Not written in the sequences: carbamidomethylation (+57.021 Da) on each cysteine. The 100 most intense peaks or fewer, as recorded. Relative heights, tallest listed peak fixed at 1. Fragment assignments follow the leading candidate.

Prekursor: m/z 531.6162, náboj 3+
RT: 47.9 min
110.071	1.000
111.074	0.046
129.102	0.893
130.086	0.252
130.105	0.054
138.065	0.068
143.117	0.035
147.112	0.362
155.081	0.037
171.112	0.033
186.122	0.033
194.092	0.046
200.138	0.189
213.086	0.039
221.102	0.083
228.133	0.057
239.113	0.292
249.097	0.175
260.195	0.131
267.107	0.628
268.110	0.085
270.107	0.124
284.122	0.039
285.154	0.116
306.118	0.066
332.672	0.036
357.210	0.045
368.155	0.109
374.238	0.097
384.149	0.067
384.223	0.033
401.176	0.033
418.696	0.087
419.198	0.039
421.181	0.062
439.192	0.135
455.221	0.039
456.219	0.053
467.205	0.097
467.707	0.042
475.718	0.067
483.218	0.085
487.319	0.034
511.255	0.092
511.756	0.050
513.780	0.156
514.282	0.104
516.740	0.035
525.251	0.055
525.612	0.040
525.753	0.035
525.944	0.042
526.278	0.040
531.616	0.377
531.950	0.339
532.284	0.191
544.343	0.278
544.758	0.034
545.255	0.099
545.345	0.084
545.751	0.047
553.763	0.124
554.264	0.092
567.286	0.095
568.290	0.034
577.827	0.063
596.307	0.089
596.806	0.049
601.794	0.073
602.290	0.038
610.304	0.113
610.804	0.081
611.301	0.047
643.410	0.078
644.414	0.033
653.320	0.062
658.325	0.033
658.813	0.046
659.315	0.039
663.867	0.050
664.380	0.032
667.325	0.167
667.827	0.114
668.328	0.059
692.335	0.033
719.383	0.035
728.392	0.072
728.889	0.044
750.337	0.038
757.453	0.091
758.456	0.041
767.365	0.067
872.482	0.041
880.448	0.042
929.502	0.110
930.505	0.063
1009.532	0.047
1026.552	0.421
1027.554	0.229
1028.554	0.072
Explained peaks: 147.112 is y1+ | 260.195 is y2+ | 374.238 is y3+ | 487.319 is y4+ | 544.343 is y5+ | 643.410 is y6+ | 757.453 is y7+ | 872.482 is y8+ | 929.502 is y9+ | 1026.552 is y10+ | 513.780 is y10++ | 577.827 is y11++ | 663.867 is y13++ | 728.392 is y14++ | 267.107 is b2+ | 368.155 is b3+ | 439.192 is b4+ | 567.286 is b5+ | 332.672 is b6++ | 418.696 is b8++ | 475.718 is b9++ | 525.251 is b10++ | 553.763 is b11++ | 610.304 is b12++ | 667.325 is b13++ | 129.102 is y1-H2O+ | 130.086 is y1-NH3+ | 357.210 is y3-NH3+ | 1009.532 is y10-NH3+ | 719.383 is y14-H2O++ | 249.097 is b2-H2O+ | 421.181 is b4-H2O+ | 467.205 is b9-NH3++ | 516.740 is b10-NH3++ | 544.758 is b11-H2O++ | 601.794 is b12-NH3++ | 658.325 is b13-H2O++ | 658.813 is b13-NH3++ | 239.113 is a2+ | 525.612 is precursor-H2O+++ | 531.616 is precursor+++ | 143.117 is int GL-CO | 155.081 is int PG | 171.112 is int GL | 200.138 is int AK | 228.133 is int LN | 270.107 is int PGD | 285.154 is int GLN | 384.149 is int PGDN | 384.223 is int NVGL | 483.218 is int PGDNV | 110.071 is immonium H | 111.074 is immonium H isotope | 130.105 is y1-H2O+ isotope | 268.110 is b2+ isotope | 419.198 is b8++ isotope | 467.707 is b9-NH3++ isotope | 514.282 is y10++ isotope | 525.753 is b10++ isotope | 525.944 is precursor-H2O+++ isotope | 526.278 is precursor-H2O+++ 2nd isotope | 531.950 is precursor+++ isotope | 532.284 is precursor+++ 2nd isotope | 545.345 is y5+ isotope | 554.264 is b11++ isotope | 568.290 is b5+ isotope | 610.804 is b12++ isotope | 611.301 is b12++ 2nd isotope | 644.414 is y6+ isotope | 659.315 is b13-NH3++ isotope | 667.827 is b13++ isotope | 668.328 is b13++ 2nd isotope | 728.889 is y14++ isotope | 758.456 is y7+ isotope | 930.505 is y9+ isotope | 1027.554 is y10+ isotope | 1028.554 is y10+ 2nd isotope
Sequence: HETAKPGDNVGLNIK [0.99]
PTMs: none
Chemical formula: C68H113N21O23
Theoretical neutral mass: 1591.8318 Da
Matched intensity: 89%
Bond coverage: 14 of 14
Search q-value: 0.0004
Observed mass: 1591.827 Da
Order not shown by the fragments: none

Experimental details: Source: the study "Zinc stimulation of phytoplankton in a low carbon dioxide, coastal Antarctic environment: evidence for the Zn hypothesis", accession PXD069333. The protein sample was treated with trypsin for digestion. Tandem mass spectra were obtained on Orbitrap Fusion.